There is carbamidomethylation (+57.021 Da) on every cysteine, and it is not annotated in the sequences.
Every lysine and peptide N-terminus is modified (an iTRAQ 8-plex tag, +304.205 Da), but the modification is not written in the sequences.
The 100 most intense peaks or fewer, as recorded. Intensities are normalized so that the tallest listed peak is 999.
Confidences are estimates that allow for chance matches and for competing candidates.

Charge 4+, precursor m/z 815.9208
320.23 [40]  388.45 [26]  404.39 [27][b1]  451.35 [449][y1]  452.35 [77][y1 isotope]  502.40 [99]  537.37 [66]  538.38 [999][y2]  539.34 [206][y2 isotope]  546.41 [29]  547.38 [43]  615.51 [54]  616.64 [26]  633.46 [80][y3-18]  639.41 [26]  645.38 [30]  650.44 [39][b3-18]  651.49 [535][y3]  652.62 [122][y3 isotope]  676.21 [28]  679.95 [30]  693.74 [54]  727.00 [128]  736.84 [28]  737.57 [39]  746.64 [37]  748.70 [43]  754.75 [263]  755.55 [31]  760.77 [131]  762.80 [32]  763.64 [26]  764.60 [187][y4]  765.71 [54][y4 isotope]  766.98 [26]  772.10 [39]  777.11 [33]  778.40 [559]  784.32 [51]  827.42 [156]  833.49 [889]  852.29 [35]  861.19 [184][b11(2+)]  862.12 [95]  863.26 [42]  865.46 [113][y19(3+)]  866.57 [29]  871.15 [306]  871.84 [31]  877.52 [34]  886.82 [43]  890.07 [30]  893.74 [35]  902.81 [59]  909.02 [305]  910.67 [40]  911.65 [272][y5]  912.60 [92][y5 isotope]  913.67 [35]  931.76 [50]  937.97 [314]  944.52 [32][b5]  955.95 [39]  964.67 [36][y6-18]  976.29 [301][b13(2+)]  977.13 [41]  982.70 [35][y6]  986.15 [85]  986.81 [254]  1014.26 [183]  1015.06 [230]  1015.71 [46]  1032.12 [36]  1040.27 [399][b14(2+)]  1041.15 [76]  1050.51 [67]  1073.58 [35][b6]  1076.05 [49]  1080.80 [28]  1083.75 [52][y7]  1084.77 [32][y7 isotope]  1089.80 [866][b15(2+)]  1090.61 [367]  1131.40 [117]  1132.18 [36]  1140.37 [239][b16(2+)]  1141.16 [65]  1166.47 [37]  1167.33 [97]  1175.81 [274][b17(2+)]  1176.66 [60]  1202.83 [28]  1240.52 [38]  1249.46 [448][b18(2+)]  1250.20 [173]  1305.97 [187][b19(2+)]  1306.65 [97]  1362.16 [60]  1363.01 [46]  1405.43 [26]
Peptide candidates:
#1 VTYM(ox)EEERNFTTEQVTAM(ox)LLSK: 99%
Modified residues: oxidation on M4 and oxidation on M18 | Monoisotopic mass: 3259.6566 Da | Cleavages seen: 14 of 21 | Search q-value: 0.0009 | Order not fixed by the main ion series: T2-Y3, M4-E5, E7-T11, T12-E13

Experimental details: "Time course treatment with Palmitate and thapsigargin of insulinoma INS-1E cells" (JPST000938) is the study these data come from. The sample was prepared from Rattus rattus. Sample conditions: material: INS-1E insulinoma cells; strain: INS-1E. Digestion: trypsin. MS/MS on LTQ Orbitrap Velos, fragmentation by CID. Expect fragment mass errors of up to 0.5 m/z.